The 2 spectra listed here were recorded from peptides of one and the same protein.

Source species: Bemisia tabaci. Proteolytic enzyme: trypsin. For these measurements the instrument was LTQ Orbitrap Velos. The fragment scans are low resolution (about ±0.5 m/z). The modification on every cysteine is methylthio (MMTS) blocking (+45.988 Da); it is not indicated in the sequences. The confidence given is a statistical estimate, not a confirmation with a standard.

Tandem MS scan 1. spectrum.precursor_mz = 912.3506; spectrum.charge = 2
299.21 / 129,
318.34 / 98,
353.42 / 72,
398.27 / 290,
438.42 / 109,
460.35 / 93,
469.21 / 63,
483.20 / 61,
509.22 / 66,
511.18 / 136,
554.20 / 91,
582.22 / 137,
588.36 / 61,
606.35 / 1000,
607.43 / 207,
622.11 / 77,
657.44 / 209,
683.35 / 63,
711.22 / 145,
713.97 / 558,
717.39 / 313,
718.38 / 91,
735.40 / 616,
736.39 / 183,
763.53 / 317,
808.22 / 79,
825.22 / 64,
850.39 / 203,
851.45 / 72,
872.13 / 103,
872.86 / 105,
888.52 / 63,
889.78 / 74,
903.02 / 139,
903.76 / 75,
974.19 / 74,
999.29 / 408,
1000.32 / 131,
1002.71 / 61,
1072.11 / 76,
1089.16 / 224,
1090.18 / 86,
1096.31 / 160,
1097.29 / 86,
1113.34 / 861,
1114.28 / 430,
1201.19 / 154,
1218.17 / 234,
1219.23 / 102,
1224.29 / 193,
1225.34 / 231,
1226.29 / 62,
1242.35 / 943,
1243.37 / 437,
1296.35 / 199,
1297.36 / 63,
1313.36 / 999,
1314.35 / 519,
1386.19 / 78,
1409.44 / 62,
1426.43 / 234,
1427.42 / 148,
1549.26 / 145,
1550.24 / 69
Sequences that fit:
- CCVLAENCDEPAYKK	0.99
Peak labels:
299.21 / 129 n/a,
318.34 / 98 n/a,
353.42 / 72 n/a,
398.27 / 290 n/a,
438.42 / 109 n/a,
460.35 / 93 n/a,
469.21 / 63 n/a,
483.20 / 61 a4,
509.22 / 66 y4,
511.18 / 136 b4,
554.20 / 91 a5,
582.22 / 137 b5,
588.36 / 61 y5-H2O,
606.35 / 1000 y5,
607.43 / 207 y5 iso1,
622.11 / 77 n/a,
657.44 / 209 y11(2+),
683.35 / 63 n/a,
711.22 / 145 b6,
713.97 / 558 y12(2+),
717.39 / 313 n/a,
718.38 / 91 n/a,
735.40 / 616 y6,
736.39 / 183 y6 iso1,
763.53 / 317 y13(2+),
808.22 / 79 b7-NH3,
825.22 / 64 b7,
850.39 / 203 y7,
851.45 / 72 y7 iso1,
872.13 / 103 n/a,
872.86 / 105 n/a,
888.52 / 63 n/a,
889.78 / 74 n/a,
903.02 / 139 p-H2O(2+),
903.76 / 75 n/a,
974.19 / 74 b8,
999.29 / 408 y8,
1000.32 / 131 y8 iso1,
1002.71 / 61 n/a,
1072.11 / 76 b9-NH3,
1089.16 / 224 b9,
1090.18 / 86 b9 iso1,
1096.31 / 160 y9-NH3,
1097.29 / 86 y9-NH3 iso1,
1113.34 / 861 y9,
1114.28 / 430 y9 iso1,
1201.19 / 154 b10-NH3,
1218.17 / 234 b10,
1219.23 / 102 b10 iso1,
1224.29 / 193 y10-H2O,
1225.34 / 231 y10-NH3,
1226.29 / 62 y10-NH3 iso1,
1242.35 / 943 y10,
1243.37 / 437 y10 iso1,
1296.35 / 199 y11-NH3,
1297.36 / 63 n/a,
1313.36 / 999 y11,
1314.35 / 519 y11 iso1,
1386.19 / 78 b12,
1409.44 / 62 y12-NH3,
1426.43 / 234 y12,
1427.42 / 148 y12 iso1,
1549.26 / 145 b13,
1550.24 / 69 b13 iso1

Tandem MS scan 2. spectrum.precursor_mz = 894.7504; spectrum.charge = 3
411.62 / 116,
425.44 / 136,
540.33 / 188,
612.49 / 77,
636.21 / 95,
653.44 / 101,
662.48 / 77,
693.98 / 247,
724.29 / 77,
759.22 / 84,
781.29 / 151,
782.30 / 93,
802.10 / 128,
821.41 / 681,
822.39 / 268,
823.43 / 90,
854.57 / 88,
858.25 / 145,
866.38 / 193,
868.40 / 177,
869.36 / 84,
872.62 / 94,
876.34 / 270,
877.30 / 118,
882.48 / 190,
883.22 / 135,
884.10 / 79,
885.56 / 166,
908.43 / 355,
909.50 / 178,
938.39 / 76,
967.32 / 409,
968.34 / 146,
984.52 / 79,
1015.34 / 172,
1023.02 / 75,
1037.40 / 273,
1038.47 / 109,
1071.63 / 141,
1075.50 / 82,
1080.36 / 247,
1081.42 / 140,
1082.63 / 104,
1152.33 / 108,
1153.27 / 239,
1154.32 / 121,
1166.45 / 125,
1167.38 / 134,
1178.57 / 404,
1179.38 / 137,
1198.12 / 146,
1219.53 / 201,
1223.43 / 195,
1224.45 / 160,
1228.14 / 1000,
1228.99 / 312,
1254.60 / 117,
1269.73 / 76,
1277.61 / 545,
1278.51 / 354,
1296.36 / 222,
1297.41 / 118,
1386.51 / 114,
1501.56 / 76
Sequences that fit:
- KVVGCSCVVITDYGEESPALDHLR	0.99
Peak labels:
411.62 / 116 n/a,
425.44 / 136 n/a,
540.33 / 188 y4,
612.49 / 77 y11(2+),
636.21 / 95 y5-NH3,
653.44 / 101 y5,
662.48 / 77 n/a,
693.98 / 247 y12(2+),
724.29 / 77 y6,
759.22 / 84 b14(2+),
781.29 / 151 n/a,
782.30 / 93 n/a,
802.10 / 128 y14(2+),
821.41 / 681 y7,
822.39 / 268 y7 iso1,
823.43 / 90 n/a,
854.57 / 88 n/a,
858.25 / 145 y15(2+),
866.38 / 193 n/a,
868.40 / 177 b8,
869.36 / 84 b8 iso1,
872.62 / 94 n/a,
876.34 / 270 n/a,
877.30 / 118 n/a,
882.48 / 190 n/a,
883.22 / 135 n/a,
884.10 / 79 n/a,
885.56 / 166 n/a,
908.43 / 355 y8,
909.50 / 178 y8 iso1,
938.39 / 76 n/a,
967.32 / 409 b9,
968.34 / 146 b9 iso1,
984.52 / 79 n/a,
1015.34 / 172 b19(2+),
1023.02 / 75 y18-H2O(2+),
1037.40 / 273 y9,
1038.47 / 109 y9 iso1,
1071.63 / 141 n/a,
1075.50 / 82 y19(2+),
1080.36 / 247 b10,
1081.42 / 140 b10 iso1,
1082.63 / 104 n/a,
1152.33 / 108 n/a,
1153.27 / 239 n/a,
1154.32 / 121 n/a,
1166.45 / 125 y10,
1167.38 / 134 n/a,
1178.57 / 404 y21(2+),
1179.38 / 137 n/a,
1198.12 / 146 b22(2+),
1219.53 / 201 n/a,
1223.43 / 195 y11,
1224.45 / 160 y11 iso1,
1228.14 / 1000 y22(2+),
1228.99 / 312 n/a,
1254.60 / 117 b23(2+),
1269.73 / 76 n/a,
1277.61 / 545 y23(2+),
1278.51 / 354 n/a,
1296.36 / 222 b12,
1297.41 / 118 b12 iso1,
1386.51 / 114 y12,
1501.56 / 76 y13

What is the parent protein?
40S ribosomal protein S12 (BEMITA_LOCUS1958, A0A9P0EWS9).

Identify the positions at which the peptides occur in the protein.
CCVLAENCDEPAYKK (53-67), KVVGCSCVVITDYGEESPALDHLR (106-129).

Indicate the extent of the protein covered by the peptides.
They cover 28% of the protein, 39 of its 137 residues.